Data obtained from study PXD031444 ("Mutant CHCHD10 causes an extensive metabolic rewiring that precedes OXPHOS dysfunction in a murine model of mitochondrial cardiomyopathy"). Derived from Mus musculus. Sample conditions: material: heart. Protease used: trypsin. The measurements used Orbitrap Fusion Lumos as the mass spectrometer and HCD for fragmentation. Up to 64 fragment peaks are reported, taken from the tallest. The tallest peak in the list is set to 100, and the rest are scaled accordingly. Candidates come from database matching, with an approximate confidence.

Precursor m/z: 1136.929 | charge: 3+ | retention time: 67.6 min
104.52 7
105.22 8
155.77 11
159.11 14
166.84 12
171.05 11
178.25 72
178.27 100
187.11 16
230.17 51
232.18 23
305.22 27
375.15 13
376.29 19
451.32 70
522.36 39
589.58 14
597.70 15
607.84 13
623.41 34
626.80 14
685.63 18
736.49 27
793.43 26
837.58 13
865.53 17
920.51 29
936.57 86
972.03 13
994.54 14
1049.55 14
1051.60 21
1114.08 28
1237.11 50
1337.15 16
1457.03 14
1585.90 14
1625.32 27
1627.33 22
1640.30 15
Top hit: [TMTpro]-VK[TMTpro]EMTERLEDEEEMN[Deamidated]AELTAK[TMTpro]
Match probability: 0.99
Modified residues: a TMTpro tag on the N-terminus, a TMTpro tag on K2, deamidation on N15 and a TMTpro tag on K21; Theoretical neutral mass: 3407.7622 Da; Intensity explained: 46%; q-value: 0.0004; Residues the ladder does not order: V1-D10
Ion assignments: y1 (451.32) | y2 (522.36) | y3 (623.41) | y4 (736.49) | y5 (865.53) | y6 (936.57) | y7 (1051.60) | b10^2 (920.51) | b12^2 (1049.55) | b13^2 (1114.08) | b15^2 (1237.11) | b17^2 (1337.15) | a1 (376.29) | intact tag (305.22)